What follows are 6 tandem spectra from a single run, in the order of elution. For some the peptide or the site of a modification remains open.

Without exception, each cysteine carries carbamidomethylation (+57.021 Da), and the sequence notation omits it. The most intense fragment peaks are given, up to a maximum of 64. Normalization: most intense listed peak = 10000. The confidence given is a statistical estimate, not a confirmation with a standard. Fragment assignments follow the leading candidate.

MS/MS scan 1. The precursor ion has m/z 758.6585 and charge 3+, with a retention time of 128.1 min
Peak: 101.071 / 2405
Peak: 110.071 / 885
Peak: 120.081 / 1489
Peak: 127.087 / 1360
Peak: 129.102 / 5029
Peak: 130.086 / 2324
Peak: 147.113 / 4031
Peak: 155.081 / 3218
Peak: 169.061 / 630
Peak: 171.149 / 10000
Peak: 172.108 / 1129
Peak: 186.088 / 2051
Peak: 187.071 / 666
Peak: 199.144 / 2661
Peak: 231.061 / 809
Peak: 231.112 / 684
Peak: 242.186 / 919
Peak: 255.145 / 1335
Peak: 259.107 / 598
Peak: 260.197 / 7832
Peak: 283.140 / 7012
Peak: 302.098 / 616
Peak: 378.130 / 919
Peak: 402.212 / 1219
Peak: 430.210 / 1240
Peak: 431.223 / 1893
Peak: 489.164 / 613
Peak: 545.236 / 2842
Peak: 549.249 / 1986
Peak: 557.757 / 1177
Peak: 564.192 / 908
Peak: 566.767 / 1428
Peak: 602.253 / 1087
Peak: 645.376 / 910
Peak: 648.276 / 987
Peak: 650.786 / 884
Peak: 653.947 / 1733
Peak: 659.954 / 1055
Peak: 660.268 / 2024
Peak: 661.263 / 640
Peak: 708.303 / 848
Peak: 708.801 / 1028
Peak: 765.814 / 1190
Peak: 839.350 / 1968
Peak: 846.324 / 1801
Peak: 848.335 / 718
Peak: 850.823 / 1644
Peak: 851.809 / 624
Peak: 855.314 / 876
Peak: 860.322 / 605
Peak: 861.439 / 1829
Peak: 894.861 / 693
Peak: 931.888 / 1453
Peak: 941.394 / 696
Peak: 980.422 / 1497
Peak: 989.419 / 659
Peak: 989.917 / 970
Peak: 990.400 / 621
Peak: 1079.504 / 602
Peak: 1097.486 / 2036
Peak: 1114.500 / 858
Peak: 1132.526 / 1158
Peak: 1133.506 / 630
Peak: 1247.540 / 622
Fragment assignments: 147.113 [y1+], 260.197 [y2+], 861.439 [y7+], 431.223 [y7++], 199.144 [b2+], 129.102 [y1-H2O+], 130.086 [y1-NH3+], 242.186 [y2-H2O+], 1132.526 [y10-H3PO4+], 566.767 [y10-H3PO4++], 1247.540 [y11-H3PO4+], 989.419 [y18-H3PO4++], 171.149 [a2+], 283.140 [internal PGQ], 302.098 [internal DDA], 378.130 [internal FDD], 430.210 [internal PGQF], 545.236 [internal PGQFD], 101.071 [imm. Q], 120.081 [imm. F], 989.917 [y18-H3PO4++ M+1]
Interpretation: VVPGQFDDADSS(ph)DSENRDLK (prob. 45%) / VVPGQFDDADS(ph)SDSENRDLK (prob. 45%)
The peaks do not settle the modification site.
Protein match: Serine/threonine-protein kinase RIO1 (RIOK1, Q9BRS2)
Position in protein: 11-30
Neutral mass: 2272.954 Da

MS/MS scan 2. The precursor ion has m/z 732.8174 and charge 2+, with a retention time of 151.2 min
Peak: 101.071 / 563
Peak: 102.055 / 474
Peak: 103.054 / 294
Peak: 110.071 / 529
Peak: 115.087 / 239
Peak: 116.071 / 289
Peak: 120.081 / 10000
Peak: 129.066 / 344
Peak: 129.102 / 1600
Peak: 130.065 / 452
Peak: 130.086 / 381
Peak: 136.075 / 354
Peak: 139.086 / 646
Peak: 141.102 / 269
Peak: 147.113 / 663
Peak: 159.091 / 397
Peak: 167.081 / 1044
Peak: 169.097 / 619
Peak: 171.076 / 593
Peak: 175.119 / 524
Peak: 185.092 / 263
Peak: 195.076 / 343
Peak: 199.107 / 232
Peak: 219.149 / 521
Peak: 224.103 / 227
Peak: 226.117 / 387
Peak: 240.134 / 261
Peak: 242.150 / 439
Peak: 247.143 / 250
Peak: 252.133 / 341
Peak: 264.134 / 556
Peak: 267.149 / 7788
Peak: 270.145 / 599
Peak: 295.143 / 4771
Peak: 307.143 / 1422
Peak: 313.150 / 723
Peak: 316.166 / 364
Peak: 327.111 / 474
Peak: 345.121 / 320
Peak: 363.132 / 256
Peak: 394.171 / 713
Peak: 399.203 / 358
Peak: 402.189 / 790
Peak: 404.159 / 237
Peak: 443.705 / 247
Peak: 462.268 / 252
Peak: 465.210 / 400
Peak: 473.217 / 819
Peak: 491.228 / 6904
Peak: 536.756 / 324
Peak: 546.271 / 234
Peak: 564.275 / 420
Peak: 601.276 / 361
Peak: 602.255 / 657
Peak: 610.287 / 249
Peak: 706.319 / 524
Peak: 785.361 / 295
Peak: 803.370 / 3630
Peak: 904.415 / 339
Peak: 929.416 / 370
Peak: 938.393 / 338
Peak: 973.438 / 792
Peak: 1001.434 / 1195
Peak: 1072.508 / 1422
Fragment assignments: 147.113 [y1+], 307.143 [y2+], 394.171 [y3+], 491.228 [y4+], 706.319 [y6+], 803.370 [y7+], 402.189 [y7++], 904.415 [y8+], 295.143 [b2+], 129.102 [y1-H2O+], 130.086 [y1-NH3+], 473.217 [y4-H2O+], 601.276 [y5-H2O+], 602.255 [y5-NH3+], 785.361 [y7-H2O+], 443.705 [y8-H2O++], 973.438 [y9-H3PO4+], 1072.508 [y10-H3PO4+], 536.756 [y10-H3PO4++], 610.287 [y11-H3PO4++], 564.275 [b5-H3PO4+], 267.149 [a2+], 167.081 [internal PS-H2O], 185.092 [internal PS], 199.107 [internal TP], 219.149 [internal FV-CO], 226.117 [internal QP], 247.143 [internal FV], 313.150 [internal PSQ], 327.111 [internal PSC-H2O], 345.121 [internal PSC], 101.071 [imm. Q], 120.081 [imm. F]
Interpretation: FFVS(ph)TPSQPSCK (prob. 95%)
Mods: phosphorylation on S4
Protein match: Transient receptor potential cation channel subfamily M member 7 (TRPM7, Q96QT4)
Position in protein: 1401-1412
Neutral mass: 1463.620 Da
Order not fixed by the main ion series: V3-S4, S7-Q8

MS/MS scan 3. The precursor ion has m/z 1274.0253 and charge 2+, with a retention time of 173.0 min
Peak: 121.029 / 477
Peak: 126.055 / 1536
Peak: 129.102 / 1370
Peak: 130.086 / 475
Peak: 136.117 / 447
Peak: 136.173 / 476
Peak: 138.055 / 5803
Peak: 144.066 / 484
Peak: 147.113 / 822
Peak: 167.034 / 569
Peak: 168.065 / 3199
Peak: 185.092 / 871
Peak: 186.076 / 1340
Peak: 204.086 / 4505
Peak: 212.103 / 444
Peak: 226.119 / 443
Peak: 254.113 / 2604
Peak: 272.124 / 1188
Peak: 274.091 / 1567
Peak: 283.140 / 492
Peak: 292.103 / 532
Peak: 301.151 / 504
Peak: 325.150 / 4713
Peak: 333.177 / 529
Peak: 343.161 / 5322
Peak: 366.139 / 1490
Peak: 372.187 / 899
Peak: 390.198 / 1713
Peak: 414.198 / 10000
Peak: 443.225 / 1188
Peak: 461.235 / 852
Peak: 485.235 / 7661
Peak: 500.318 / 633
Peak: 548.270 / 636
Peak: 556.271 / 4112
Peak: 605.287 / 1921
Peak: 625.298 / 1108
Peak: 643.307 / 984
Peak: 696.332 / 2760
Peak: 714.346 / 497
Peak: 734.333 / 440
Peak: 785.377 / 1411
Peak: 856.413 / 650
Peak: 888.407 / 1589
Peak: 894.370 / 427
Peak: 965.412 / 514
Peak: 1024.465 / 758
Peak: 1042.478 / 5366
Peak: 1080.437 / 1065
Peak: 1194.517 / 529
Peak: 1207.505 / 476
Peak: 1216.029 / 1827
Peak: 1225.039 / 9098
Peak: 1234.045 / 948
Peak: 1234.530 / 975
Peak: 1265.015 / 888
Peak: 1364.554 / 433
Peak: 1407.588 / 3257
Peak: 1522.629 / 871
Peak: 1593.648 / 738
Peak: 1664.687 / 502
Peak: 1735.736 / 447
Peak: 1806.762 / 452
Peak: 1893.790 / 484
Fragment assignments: 147.113 [y1+], 333.177 [y3+], 390.198 [y4+], 461.235 [y5+], 548.270 [y6+], 605.287 [y7+], 734.333 [y8+], 888.407 [y10+], 1042.478 [y12+], 301.151 [b4+], 372.187 [b5+], 443.225 [b6+], 894.370 [b11+], 965.412 [b12+], 1194.517 [b15+], 129.102 [y1-H2O+], 130.086 [y1-NH3+], 1024.465 [y12-H2O+], 212.103 [b3-H2O+], 283.140 [b4-H2O+], 1407.588 [b18-H3PO4+], 1225.039 [precursor-H3PO4++], 1265.015 [precursor-H2O++]
Interpretation: AASAAAAS(ph)AAAASAASGS(ph)PGPGEGSAGGEK (prob. 70%) / AASAAAAS(ph)AAAASAAS(ph)GSPGPGEGSAGGEK (prob. 20%)
The peaks do not settle the modification site.
Protein match: Transcription intermediary factor 1-beta (TRIM28, Q13263)
Position in protein: 2-31
Neutral mass: 2546.036 Da

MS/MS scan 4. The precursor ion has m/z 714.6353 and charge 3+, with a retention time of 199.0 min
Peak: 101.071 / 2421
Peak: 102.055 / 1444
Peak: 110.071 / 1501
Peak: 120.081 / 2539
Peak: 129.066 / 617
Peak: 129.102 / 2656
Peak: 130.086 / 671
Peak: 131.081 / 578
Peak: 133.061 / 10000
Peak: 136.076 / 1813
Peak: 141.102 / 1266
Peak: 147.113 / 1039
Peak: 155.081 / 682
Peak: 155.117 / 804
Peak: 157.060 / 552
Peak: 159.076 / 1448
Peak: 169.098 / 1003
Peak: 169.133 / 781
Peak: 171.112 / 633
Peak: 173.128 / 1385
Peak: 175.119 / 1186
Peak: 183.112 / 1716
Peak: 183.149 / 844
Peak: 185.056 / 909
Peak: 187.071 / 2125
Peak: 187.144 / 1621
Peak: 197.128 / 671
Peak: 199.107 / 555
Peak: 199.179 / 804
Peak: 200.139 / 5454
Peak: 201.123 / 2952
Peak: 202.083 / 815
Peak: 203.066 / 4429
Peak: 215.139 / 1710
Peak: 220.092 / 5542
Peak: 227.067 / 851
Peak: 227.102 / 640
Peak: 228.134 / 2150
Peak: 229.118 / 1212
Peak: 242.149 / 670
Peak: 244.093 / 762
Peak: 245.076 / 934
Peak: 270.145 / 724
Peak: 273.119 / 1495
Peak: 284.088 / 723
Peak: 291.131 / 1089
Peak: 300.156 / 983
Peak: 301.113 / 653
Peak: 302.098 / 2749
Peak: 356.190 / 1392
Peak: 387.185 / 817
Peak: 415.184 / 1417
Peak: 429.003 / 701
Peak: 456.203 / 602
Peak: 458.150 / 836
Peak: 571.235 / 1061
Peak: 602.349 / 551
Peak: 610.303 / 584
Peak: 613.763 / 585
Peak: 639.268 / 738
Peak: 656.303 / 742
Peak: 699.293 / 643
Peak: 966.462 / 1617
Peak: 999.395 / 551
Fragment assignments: 133.061 [y1+], 220.092 [y2+], 291.131 [y3+], 228.134 [b2+], 356.190 [b3+], 656.303 [b6+], 202.083 [y2-H2O+], 203.066 [y2-NH3+], 273.119 [y3-H2O+], 387.185 [y4-NH3+], 639.268 [b6-NH3+], 200.139 [a2+], 284.088 [internal GED-H2O], 300.156 [internal LGE], 301.113 [internal QDG], 302.098 [internal GED], 415.184 [internal DLGE], 101.071 [imm. Q], 102.055 [imm. E]
Interpretation: NLQDGQIS(ph)DTGDLGEDIASN (prob. 65%) / NLQDGQISDT(ph)GDLGEDIASN (prob. 25%)
The peaks do not settle the modification site.
Protein match: Kinesin-like protein KIF21A (KIF21A, Q7Z4S6)
Position in protein: 1655-1674
Neutral mass: 2140.884 Da

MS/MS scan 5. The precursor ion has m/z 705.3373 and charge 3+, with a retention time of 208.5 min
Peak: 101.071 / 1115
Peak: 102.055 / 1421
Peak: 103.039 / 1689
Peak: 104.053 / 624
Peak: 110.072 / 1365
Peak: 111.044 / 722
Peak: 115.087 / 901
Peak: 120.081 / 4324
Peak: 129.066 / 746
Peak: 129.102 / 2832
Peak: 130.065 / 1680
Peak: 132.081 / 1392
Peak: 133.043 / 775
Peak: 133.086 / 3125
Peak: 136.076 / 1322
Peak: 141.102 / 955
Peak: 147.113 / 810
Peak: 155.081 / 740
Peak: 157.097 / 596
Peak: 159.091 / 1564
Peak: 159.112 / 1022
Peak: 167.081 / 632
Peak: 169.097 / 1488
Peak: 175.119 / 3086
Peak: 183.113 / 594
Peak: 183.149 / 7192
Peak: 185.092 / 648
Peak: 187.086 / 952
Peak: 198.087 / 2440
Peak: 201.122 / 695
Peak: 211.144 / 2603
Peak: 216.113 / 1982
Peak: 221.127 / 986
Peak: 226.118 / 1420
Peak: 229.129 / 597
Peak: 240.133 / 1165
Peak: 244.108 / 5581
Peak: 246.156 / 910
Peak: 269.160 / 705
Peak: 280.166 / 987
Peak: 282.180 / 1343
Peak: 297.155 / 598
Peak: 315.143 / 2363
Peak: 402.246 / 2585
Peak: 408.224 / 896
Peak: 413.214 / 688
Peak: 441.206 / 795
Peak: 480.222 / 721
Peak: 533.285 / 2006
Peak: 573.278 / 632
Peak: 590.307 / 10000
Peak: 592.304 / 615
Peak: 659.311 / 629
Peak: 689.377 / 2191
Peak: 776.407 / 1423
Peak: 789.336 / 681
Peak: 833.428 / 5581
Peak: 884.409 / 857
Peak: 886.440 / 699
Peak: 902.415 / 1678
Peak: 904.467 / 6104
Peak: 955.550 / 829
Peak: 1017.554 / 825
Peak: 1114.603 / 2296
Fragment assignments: 175.119 [y1+], 246.156 [y2+], 402.246 [y4+], 533.285 [y5+], 590.307 [y6+], 689.377 [y7+], 776.407 [y8+], 833.428 [y9+], 904.467 [y10+], 1017.554 [y11+], 1114.603 [y12+], 244.108 [b2+], 315.143 [b3+], 229.129 [y2-NH3+], 573.278 [y6-NH3+], 789.336 [b8-H3PO4+], 902.415 [b9-H3PO4+], 216.113 [a2+], 101.071 [internal AG-CO], 129.066 [internal AG], 129.102 [internal VG-CO], 157.097 [internal VG], 183.149 [internal LP-CO], 211.144 [internal LP], 282.180 [internal PIA], 104.053 [imm. M], 120.081 [imm. F], 159.091 [imm. W]
Interpretation: GWAFGSNS(ph)LPIAGSVGMGVAR (prob. 60%) / GWAFGS(ph)NSLPIAGSVGMGVAR (prob. 40%)
The peaks do not settle the modification site.
Protein match: Protein Smaug homolog 2 (SAMD4B, Q5PRF9)
Position in protein: 550-570
Neutral mass: 2112.990 Da

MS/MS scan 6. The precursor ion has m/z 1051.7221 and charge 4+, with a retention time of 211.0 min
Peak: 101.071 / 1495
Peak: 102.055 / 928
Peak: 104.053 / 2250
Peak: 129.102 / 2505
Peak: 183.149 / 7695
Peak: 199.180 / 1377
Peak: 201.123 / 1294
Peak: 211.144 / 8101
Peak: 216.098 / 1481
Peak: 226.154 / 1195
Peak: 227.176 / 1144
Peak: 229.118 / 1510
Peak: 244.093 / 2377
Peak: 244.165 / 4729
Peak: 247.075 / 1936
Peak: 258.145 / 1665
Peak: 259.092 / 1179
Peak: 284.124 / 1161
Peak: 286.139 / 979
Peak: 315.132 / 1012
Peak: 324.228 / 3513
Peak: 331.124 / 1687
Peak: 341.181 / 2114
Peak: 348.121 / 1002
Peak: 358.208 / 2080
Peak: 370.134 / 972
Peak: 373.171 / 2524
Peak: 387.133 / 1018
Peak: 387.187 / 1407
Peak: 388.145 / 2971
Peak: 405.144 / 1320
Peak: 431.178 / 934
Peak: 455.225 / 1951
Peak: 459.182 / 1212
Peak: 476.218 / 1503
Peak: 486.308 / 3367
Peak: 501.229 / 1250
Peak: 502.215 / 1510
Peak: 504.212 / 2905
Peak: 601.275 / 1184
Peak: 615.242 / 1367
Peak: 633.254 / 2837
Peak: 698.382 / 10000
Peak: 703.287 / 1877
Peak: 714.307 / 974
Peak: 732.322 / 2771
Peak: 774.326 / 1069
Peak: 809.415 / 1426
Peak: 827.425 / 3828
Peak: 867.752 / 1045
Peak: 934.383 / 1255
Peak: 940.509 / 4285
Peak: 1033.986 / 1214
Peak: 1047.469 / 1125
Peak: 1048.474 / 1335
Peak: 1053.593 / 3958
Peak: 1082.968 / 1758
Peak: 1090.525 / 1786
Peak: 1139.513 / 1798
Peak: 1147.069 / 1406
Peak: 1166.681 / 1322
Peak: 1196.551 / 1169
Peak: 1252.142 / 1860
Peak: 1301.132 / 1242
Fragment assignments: 244.165 [y2+], 358.208 [y3+], 486.308 [y4+], 698.382 [y6+], 827.425 [y7+], 940.509 [y8+], 1053.593 [y9+], 1166.681 [y10+], 247.075 [b2+], 348.121 [b3+], 405.144 [b4+], 504.212 [b5+], 633.254 [b6+], 732.322 [b7+], 934.383 [b9+], 1047.469 [b10+], 129.102 [y1-H2O+], 226.154 [y2-H2O+], 341.181 [y3-NH3+], 809.415 [y7-H2O+], 1082.968 [y18-H3PO4++], 1139.513 [y19-H3PO4++], 1301.132 [y22-H3PO4++], 387.133 [b4-H2O+], 615.242 [b6-H2O+], 714.307 [b7-H2O+], 476.218 [a5+], 183.149 [internal PI-CO], 199.180 [internal II-CO], 201.123 [internal VE-CO], 211.144 [internal PI], 216.098 [internal SQ], 227.176 [internal II], 229.118 [internal VE], 244.093 [internal QD], 258.145 [internal TGV], 259.092 [internal EE], 284.124 [internal DAP], 286.139 [internal GVE], 315.132 [internal QDA], 324.228 [internal PII], 331.124 [internal SQD], 373.171 [internal DTGV], 387.187 [internal TGVE], 388.145 [internal GSQD], 431.178 [internal EVSD], 455.225 [internal PDKN], 101.071 [imm. Q], 102.055 [imm. E], 104.053 [imm. M], 1048.474 [b10+ M+1]
Interpretation: MDTGVEVSDIGSQDAPIILS(ph)DS(ph)EEEEMIILEPDKNPK (prob. 99%)
Mods: phosphorylation on S20 and phosphorylation on S22
Protein match: Exosome complex component RRP45 (EXOSC9, Q06265)
Position in protein: 373-409
Neutral mass: 4202.859 Da
Order not fixed by the main ion series: M1-D2, S8-D9, G11-M27, P32-D33, P36-K37

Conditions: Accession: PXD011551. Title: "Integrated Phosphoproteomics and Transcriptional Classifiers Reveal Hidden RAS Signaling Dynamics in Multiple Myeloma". Sample: Homo sapiens. Conditions of this sample: health: multiple myeloma; strain: AMO-1; extract: phosphopeptide enrichment (Fe3+-IMAC). Digested with trypsin. Fragmentation by HCD; spectra measured on Q Exactive Plus.